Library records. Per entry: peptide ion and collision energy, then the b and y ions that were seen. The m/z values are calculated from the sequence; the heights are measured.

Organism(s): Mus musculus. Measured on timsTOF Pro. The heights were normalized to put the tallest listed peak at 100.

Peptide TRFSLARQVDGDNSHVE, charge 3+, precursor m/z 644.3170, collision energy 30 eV
530.307|79 = b9++
587.820|30 = b10++
616.331|36 = b11++
673.844|100 = b12++
700.290|47 = y6
757.311|45 = y7
774.382|76 = b14++
837.398|86 = y15++
842.911|44 = b15++

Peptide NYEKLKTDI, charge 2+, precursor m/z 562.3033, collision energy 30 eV
348.177|86 = y3
407.156|76 = b3
476.271|100 = y4
535.251|43 = b4
589.356|38 = y5
648.335|68 = b5
717.451|32 = y6
776.430|44 = b6
846.493|24 = y7
877.478|32 = b7
992.505|50 = b8
1009.556|12 = y8

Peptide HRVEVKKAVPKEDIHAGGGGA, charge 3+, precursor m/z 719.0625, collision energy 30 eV
389.178|89 = y6
439.272|70 = b7++
474.791|92 = b8++
506.246|76 = y11++
524.325|100 = b9++
526.237|39 = y7
554.773|50 = y12++
604.307|77 = y13++
621.347|47 = b5
636.899|44 = b11++
639.321|43 = y8
749.442|50 = b6
758.933|36 = b13++
817.455|39 = y17++
877.537|45 = b7
883.390|32 = y10
884.005|70 = b15++
948.574|55 = b8
1011.485|24 = y11
1047.642|42 = b9

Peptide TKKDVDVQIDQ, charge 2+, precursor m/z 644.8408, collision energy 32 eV
358.245|91 = b3
375.187|38 = y3
473.272|41 = b4
503.246|9 = y4
572.340|47 = b5
602.314|19 = y5
687.367|75 = b6
717.341|63 = y6
786.436|53 = b7
816.410|32 = y7
914.494|100 = b8
1027.578|77 = b9
1059.532|50 = y9

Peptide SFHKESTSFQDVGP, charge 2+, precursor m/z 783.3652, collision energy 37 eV
372.167|81 = b3
387.187|80 = y4
500.262|68 = b4
515.246|80 = y5
629.304|85 = b5
662.314|76 = y6
716.336|93 = b6
817.384|69 = b7
850.394|83 = y8
904.416|100 = b8
937.426|80 = y9
1051.484|59 = b9
1066.469|61 = y10

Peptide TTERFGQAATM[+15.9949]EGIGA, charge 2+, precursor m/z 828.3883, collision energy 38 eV
317.182|90 = y4
446.225|100 = y5
488.246|52 = b4
593.260|90 = y6
635.315|90 = b5
692.336|30 = b6
694.308|48 = y7
765.345|45 = y8
820.395|44 = b7
836.382|62 = y9
891.432|55 = b8
962.469|88 = b9
964.440|68 = y10
1021.462|51 = y11
1063.517|46 = b10

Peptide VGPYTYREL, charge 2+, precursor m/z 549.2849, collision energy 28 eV
417.213|28 = b4
417.246|22 = y3
518.261|32 = b5
580.309|100 = y4
681.357|97 = y5
837.425|13 = b7
844.420|57 = y6
941.473|17 = y7
966.468|14 = b8
998.494|37 = y8